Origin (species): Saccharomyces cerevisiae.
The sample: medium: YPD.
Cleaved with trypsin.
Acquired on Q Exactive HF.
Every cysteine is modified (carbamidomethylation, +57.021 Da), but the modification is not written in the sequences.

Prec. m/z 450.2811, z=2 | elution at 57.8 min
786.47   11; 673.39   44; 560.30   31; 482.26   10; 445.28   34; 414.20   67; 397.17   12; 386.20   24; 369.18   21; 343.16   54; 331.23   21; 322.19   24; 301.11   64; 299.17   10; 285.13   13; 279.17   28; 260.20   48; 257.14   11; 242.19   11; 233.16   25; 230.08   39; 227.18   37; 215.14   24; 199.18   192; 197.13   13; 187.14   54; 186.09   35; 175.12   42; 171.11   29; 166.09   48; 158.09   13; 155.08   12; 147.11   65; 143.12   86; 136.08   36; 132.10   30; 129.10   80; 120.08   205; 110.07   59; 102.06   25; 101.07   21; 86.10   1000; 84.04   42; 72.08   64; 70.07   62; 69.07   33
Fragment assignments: immonium L/I (86.10), y1-H2O (129.10), y1 (147.11), int NA-CO (158.09), int NA (186.09), a2 (199.18), b2 (227.18), int DN (230.08), y2-H2O (242.19), y2 (260.20), int NAL (299.17), int DNA (301.11), y3 (331.23), int LDN (343.16), int LDNA (414.20), y4 (445.28), y5 (560.30), y6 (673.39), y7 (786.47)
Match: ILLDNALK
Estimated confidence: 98%
Alternative assignments: -
PTMs: none
Chemical formula: C41H74N10O12
Intensity explained: 64%
Bonds covered: 7 of 7
From protein: Valine--tRNA ligase, mitochondrial (VAS1, P07806)
Protein positions: 891-898
Protein's organism: Saccharomyces cerevisiae
Observed mass: 898.548 Da
Specificity: one end was not made by the enzyme
Order not shown by the fragments: none